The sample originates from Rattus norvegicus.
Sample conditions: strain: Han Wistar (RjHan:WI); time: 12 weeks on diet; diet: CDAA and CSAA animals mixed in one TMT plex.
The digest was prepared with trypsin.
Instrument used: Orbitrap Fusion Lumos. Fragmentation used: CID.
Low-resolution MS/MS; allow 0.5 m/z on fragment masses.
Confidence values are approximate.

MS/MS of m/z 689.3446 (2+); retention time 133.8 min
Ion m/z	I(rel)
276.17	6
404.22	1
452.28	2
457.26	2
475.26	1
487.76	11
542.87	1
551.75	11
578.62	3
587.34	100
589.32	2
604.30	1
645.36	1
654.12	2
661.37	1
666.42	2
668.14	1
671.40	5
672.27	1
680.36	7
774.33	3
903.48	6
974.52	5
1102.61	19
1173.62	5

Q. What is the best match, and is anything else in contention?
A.
#1 (tmt)-QVSTEEAQAW: 99%

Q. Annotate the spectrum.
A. 276.17 = y2, 404.22 = y3, 475.26 = y4, 587.34 = y5-NH3, 645.36 = b4, 680.36 = parent-H2O 2+, 774.33 = b5, 974.52 = b7, 1102.61 = b8, 1173.62 = b9